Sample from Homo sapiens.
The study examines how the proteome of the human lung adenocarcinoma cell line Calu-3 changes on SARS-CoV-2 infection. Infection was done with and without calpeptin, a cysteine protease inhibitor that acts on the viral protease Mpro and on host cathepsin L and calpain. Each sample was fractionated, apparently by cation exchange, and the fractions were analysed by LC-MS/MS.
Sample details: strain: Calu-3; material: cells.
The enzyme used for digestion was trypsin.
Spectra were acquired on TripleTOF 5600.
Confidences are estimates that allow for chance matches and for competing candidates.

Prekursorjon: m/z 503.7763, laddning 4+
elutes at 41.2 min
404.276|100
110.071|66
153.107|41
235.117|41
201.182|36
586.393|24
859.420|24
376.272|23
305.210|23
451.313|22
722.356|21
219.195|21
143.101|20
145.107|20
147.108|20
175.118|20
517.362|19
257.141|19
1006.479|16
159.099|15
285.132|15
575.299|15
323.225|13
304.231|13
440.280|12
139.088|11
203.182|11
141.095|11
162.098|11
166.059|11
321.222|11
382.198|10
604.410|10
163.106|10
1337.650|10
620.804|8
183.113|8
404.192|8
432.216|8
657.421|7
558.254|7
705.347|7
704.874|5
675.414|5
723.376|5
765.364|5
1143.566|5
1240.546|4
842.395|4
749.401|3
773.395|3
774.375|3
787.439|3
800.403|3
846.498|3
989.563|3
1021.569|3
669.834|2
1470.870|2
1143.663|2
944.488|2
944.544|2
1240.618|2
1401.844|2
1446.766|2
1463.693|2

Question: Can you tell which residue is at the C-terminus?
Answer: Arginine (R)

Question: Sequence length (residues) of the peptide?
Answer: 15 residues.

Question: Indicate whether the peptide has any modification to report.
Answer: Yes, it is modified: an iTRAQ 8-plex tag on the N-terminus.

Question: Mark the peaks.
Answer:
ion	m/z
y1	175.118
y5	575.299
y6	722.356
y7	859.420
y8	1006.479
y9	1143.566
y10	1240.618
y10^2	620.804
y11	1337.650
b1	404.276
b2	517.362
y5-NH3	558.254
y7-NH3	842.395
b3-H2O	586.393
b4-H2O	657.421
H immonium	110.071
whole tag	305.210

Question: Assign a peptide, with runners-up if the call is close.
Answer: (+304.21)-VLSAPPHFHFGQTNR - 99%

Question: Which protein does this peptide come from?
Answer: Elongation factor 1-gamma (EEF1G, P26641), residues 31 to 45.

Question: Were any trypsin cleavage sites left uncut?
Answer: Missed sites: 0.